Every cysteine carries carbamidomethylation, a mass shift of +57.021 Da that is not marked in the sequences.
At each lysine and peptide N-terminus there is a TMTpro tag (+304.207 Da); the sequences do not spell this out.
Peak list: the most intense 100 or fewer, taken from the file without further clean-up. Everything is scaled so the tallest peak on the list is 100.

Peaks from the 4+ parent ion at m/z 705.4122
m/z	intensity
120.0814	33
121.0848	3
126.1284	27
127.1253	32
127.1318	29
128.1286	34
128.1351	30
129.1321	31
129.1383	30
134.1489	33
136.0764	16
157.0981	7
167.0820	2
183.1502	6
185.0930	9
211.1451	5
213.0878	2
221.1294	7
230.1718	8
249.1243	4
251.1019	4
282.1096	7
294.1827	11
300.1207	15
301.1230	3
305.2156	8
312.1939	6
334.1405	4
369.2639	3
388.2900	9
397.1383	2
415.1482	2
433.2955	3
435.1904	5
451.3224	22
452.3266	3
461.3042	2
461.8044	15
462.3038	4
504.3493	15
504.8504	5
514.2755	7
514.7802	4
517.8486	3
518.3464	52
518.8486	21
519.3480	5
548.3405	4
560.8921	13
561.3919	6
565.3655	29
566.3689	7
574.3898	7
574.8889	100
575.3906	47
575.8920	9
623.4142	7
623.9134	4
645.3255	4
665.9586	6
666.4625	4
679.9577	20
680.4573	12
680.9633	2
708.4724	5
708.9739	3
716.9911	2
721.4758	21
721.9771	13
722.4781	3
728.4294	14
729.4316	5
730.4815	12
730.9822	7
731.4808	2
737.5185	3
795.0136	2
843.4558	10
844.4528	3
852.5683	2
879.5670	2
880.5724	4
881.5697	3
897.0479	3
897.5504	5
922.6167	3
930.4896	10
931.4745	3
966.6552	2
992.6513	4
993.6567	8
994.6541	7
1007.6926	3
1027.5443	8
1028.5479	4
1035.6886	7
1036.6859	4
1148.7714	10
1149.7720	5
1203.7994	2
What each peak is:
y1 +K	451.3224
b1 +K	737.5185
b1(2+)	369.2639
b3(2+) +AN	461.8044
b4 +I	1035.6886
b4(2+)	518.3464
a4	1007.6926
tag ion	305.2156
tag reporter	126.1284
tag reporter	127.1253
tag reporter	127.1318
tag reporter	128.1286
tag reporter	128.1351
tag reporter	129.1321
tag reporter	129.1383
tag reporter	134.1489
y1 13C	452.3266
b3(2+) 13C	462.3038
b4(2+) 13C	518.8486
b4(2+) 13C2	519.3480
b4 13C	1036.6859
Likeliest peptide: KANIRNM(ox)SVIAHVDHGK (probable)
Mods: oxidation on M7
Formula: C104[13C]21H211N31[15N]6O33S
Calculated mass: 2817.6217 Da
Precursor error: -0.7 ppm
Explained intensity: 37%
Backbone bonds with an ion: 4 of 16
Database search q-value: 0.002
From protein: Elongation factor 2 (Eef2, P58252)
Observed mass: 2817.620 Da
Order taken from the database: A2-N3, R5-G16

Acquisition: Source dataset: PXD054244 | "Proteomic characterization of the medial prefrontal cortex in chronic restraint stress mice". The sample analysed here came from Mus musculus. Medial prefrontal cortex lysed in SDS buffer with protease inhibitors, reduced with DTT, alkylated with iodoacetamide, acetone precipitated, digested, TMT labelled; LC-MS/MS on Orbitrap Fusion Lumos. Sample conditions: material: medial prefrontal cortex. Protease for the digest: trypsin. Spectra were acquired on Orbitrap Fusion Lumos.